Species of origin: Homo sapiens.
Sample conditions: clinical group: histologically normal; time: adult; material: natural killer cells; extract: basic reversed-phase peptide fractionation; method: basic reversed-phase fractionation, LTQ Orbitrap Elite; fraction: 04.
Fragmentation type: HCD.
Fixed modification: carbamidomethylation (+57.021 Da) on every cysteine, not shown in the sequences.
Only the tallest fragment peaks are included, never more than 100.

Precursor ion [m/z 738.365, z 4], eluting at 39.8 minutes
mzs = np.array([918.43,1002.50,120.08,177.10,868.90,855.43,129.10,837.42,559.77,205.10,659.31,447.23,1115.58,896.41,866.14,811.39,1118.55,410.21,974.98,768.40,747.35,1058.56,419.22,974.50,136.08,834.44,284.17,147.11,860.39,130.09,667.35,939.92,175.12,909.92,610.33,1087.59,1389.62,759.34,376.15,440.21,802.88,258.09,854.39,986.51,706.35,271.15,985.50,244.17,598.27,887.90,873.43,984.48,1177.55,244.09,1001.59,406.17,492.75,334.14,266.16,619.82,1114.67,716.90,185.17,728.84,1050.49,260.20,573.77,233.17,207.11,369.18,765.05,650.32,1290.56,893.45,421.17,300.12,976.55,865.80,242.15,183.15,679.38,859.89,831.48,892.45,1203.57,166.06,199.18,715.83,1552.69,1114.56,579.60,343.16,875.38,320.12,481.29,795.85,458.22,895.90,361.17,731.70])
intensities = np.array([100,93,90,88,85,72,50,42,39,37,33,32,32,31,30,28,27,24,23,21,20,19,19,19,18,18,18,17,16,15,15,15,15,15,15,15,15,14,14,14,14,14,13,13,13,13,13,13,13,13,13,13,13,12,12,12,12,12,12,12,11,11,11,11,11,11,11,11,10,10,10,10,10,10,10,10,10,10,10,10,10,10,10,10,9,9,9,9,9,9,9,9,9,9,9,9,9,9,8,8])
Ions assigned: 147.11 is y1+ +K, 284.17 is y2+ +H, 447.23 is y3+ +Y, 659.31 is y5+ +PD, 747.35 is y12++, 811.39 is y13++ +Q, 868.90 is y14++ +D, 579.60 is y14+++, 918.43 is y15++ +V, 974.98 is y16++ +I, 650.32 is y16+++, 271.15 is b2+ +(+43.01)-AR, 481.29 is b4+ +PL, 610.33 is b5+ +E, 667.35 is b6+ +G, 768.40 is b7+ +T, 855.43 is b8+ +S, 1002.50 is b9+ +F, 1115.58 is b10+ +I, 731.70 is b19+++, 129.10 is y1-H2O+, 130.09 is y1-NH3+, 266.16 is y2-H2O+, 802.88 is y13-NH3++, 859.89 is y14-H2O++, 860.39 is y14-NH3++, 909.92 is y15-NH3++, 837.42 is b8-H2O+, 419.22 is b8-H2O++, 492.75 is b9-H2O++, 974.50 is a9+, 1087.59 is a10+, 244.09 is internal DQ, 343.16 is internal VDQ, 376.15 is internal PDY, 120.08 is imm. F, 136.08 is imm. Y
Peptide: (+43.01)-ARPLEGTSFIVDQANRPHCVPDYHK
Probability: 99%
Other possibilities: none
Modified residues: carbamylation on the N-terminus; Calculated monoisotopic mass: 2949.4304 Da; Explained intensity: 53%